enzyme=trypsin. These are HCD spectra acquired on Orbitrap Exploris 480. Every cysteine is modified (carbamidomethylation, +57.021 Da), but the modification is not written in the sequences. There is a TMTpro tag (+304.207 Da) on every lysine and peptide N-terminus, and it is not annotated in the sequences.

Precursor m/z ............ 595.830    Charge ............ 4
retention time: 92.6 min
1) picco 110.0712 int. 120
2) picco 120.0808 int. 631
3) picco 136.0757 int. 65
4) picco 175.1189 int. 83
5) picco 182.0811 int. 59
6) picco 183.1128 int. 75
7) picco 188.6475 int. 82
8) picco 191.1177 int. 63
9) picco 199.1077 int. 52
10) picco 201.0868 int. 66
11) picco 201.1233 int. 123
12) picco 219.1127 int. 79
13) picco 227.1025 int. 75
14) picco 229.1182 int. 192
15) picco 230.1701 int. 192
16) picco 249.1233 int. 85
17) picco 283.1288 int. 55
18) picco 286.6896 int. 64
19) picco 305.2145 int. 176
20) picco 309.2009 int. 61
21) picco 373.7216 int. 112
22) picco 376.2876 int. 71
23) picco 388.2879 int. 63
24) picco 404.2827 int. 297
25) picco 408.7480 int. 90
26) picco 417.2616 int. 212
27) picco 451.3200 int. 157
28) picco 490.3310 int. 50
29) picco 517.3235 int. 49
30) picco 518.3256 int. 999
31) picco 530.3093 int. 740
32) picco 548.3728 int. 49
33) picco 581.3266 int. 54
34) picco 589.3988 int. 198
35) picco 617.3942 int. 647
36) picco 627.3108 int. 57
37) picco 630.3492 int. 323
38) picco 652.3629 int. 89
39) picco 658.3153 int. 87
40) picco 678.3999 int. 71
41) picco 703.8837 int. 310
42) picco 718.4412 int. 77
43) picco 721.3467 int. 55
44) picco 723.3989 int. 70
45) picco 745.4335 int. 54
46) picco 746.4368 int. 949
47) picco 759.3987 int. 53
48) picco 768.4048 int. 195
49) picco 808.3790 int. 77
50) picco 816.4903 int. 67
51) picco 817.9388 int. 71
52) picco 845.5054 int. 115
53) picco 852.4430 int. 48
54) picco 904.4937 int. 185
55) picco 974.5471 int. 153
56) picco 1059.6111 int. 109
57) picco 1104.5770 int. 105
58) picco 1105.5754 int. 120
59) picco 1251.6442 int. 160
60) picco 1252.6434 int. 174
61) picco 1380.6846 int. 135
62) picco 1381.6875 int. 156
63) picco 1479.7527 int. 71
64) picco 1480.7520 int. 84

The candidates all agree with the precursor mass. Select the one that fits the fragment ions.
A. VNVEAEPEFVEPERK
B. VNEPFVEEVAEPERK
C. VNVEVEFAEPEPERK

C, sequence VNVEVEFAEPEPERK. Matches among the b and y ions: 7 for A, 4 for B and 14 for C.

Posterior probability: 0.99
Ion assignments: 451.3200 (y1+); 417.2616 (y4++); 1059.6111 (y6+); 530.3093 (y6++); 630.3492 (y8++); 703.8837 (y9++); 768.4048 (y10++); 817.9388 (y11++); 404.2827 (b1+); 518.3256 (b2+); 617.3942 (b3+); 746.4368 (b4+); 845.5054 (b5+); 974.5471 (b6+); 816.4903 (y4-NH3+); 408.7480 (y4-NH3++); 759.3987 (y10-H2O++); 376.2876 (a1+); 490.3310 (a2+); 589.3988 (a3+); 718.4412 (a4+); 191.1177 (int. FA-CO); 199.1077 (int. EP-CO); 201.0868 (int. AE); 201.1233 (int. VE-CO); 219.1127 (int. FA); 227.1025 (int. EP); 229.1182 (int. VE); 120.0808 (imm F); 305.2145 (tag ion)